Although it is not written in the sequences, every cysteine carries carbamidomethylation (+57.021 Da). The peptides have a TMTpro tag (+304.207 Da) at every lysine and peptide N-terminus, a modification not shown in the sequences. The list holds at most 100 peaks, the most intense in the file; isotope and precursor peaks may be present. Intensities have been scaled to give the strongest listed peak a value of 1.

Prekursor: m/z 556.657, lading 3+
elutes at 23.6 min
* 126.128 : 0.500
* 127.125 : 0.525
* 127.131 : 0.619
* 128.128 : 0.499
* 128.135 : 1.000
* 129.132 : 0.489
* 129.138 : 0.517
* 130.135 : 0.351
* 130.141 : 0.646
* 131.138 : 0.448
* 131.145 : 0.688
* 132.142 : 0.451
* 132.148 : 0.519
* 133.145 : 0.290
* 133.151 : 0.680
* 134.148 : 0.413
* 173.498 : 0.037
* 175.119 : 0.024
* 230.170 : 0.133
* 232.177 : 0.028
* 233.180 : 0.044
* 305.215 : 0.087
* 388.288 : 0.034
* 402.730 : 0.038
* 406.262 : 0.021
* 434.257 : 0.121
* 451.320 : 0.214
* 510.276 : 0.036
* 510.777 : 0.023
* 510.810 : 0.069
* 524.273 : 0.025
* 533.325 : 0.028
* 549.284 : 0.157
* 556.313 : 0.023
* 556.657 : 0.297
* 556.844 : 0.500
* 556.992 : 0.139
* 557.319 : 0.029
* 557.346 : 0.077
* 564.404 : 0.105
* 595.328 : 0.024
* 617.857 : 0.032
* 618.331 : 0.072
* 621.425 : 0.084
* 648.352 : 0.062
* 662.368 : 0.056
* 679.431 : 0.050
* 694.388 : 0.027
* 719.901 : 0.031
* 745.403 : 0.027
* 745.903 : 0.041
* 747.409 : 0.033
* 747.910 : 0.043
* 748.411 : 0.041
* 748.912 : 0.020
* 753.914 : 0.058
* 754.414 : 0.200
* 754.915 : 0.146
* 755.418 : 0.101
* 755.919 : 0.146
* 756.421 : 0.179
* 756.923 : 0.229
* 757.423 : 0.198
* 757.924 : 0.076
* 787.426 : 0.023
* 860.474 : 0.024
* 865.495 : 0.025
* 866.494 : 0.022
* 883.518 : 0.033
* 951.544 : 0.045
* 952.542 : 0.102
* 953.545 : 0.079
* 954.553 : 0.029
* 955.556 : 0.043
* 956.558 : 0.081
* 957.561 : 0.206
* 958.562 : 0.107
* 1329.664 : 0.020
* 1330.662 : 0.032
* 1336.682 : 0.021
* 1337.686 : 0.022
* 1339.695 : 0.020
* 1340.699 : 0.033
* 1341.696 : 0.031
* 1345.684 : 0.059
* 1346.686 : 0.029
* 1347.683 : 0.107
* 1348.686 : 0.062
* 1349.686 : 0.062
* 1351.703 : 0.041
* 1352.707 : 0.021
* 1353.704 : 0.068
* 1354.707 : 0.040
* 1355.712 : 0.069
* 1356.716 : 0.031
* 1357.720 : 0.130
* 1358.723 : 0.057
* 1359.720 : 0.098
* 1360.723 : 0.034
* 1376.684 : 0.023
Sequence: EVDRNEGLK
Match confidence: 0.99
Modifications: only the fixed ones | Calculated monoisotopic mass: 1666.9499 Da | Bonds covered: 7 of 8 | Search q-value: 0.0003 | Neutral mass: 1666.949 Da | Order not fixed by the main ion series: N5-E6
Fragment ions: 451.320: y1, 564.404: y2, 621.425: y3, 510.810: y6(2+), 617.857: y8(2+), 434.257: b1, 533.325: b2, 648.352: b3, 402.730: b4(2+), 524.273: b6(2+), 787.426: b4-NH3, 406.262: a1, 556.657: prec(3+), 305.215: tag ion, 126.128: reporter, 127.125: reporter, 127.131: reporter, 128.128: reporter, 128.135: reporter, 129.132: reporter, 129.138: reporter, 130.135: reporter, 130.141: reporter, 131.138: reporter, 131.145: reporter, 132.142: reporter, 132.148: reporter, 133.145: reporter, 133.151: reporter, 134.148: reporter, 556.992: prec(3+) M+1

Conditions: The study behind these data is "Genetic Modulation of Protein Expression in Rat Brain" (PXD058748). Species of origin: Rattus norvegicus. Whole brain lysed in urea, Lys-C and trypsin digestion, 11-plex or 16-plex TMT labelling, offline basic reversed-phase fractionation, acidic LC-MS/MS on Orbitrap Fusion. Sample conditions: material: whole brain. enzyme=trypsin. Tandem mass spectra were obtained on Orbitrap Fusion by means of HCD fragmentation.